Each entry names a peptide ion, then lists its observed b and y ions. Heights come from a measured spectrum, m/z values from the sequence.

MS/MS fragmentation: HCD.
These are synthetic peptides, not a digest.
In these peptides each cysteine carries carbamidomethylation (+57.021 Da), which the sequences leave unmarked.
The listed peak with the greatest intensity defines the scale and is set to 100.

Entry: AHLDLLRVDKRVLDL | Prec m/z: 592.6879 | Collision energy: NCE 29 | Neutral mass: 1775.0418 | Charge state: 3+
m/z (Th)|intensity [%]|ion
132.10|2|y1
209.10|74|b2
247.13|1|y2
322.19|12|b3
372.24|1|y6++
410.25|2|b7++
437.21|3|b4
479.29|1|y8++
517.29|7|b9++
550.30|1|b5
557.34|1|y9++
581.34|22|b10++
613.88|3|y10++
615.38|1|y5
659.39|1|b11++
663.38|1|b6
670.42|15|y11++
727.94|35|y12++
743.48|13|y6
765.47|2|b13++
784.48|100|y13++
822.98|1|b14++
853.01|3|y14++
858.50|1|y7
957.57|1|y8
$$$$

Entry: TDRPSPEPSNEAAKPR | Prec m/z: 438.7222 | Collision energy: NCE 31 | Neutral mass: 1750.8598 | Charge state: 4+
m/z (Th)|intensity [%]|ion
175.12|2|y1
217.08|2|b2
271.67|2|y5++
272.17|10|y2
279.14|7|b5++
323.84|15|y9+++
327.66|12|b6++
373.18|7|b3
392.19|6|b7++
393.22|6|y7++
399.21|4|y11+++
400.27|5|y3
436.73|14|y8++
470.24|2|b4
471.30|10|y4
485.26|100|y9++
542.34|12|y5
549.78|2|y10++
550.94|4|y15+++
557.27|48|b5
598.31|2|y11++
671.38|5|y6
783.36|7|b7
785.43|8|y7
872.46|12|y8
969.51|2|y9
$$$$

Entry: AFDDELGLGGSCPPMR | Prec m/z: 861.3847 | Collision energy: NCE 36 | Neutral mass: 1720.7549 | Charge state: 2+
m/z (Th)|intensity [%]|ion
175.12|17|y1
219.11|13|b2
334.14|8|b3
403.21|3|y3
449.17|4|b4
500.26|43|y4
660.30|14|y5
747.33|8|y6
804.35|23|y7
974.45|23|y9
975.44|10|b10
1031.48|100|y10
1144.56|25|y11
1273.60|5|y12
$$$$

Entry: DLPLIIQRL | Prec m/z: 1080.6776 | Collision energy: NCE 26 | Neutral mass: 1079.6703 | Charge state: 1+
m/z (Th)|intensity [%]|ion
416.26|1|y3
439.26|5|b4
552.34|7|b5
665.42|5|b6
852.57|6|y7
949.58|11|b8
965.65|100|y8
$$$$

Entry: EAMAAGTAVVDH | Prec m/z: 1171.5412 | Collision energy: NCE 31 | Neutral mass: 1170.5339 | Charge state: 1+
m/z (Th)|intensity [%]|ion
156.08|83|y1
271.10|100|y2
370.17|89|y3
469.24|49|y4
474.20|52|b5
540.28|54|y5
698.35|78|y7
703.31|60|b8
$$$$

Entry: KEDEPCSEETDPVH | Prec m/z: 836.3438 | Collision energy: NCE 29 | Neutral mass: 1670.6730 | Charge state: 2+
m/z (Th)|intensity [%]|ion
156.08|100|y1
255.15|6|y2
258.14|6|b2
352.20|49|y3
373.17|9|b3
457.20|1|y8++
467.22|5|y4
502.21|16|b4
552.71|1|b9++
568.27|6|y5
585.74|6|y10++
599.27|1|b5
660.75|1|b11++
697.32|5|y6
709.27|2|b12++
759.30|4|b6
826.36|3|y7
846.33|3|b7
913.39|5|y8
975.37|5|b8
1073.42|3|y9
1104.42|5|b9
1170.47|35|y10
1205.46|3|b10
1299.52|4|y11
1320.49|38|b11
1414.54|7|y12
1516.61|23|b13
1543.59|4|y13
$$$$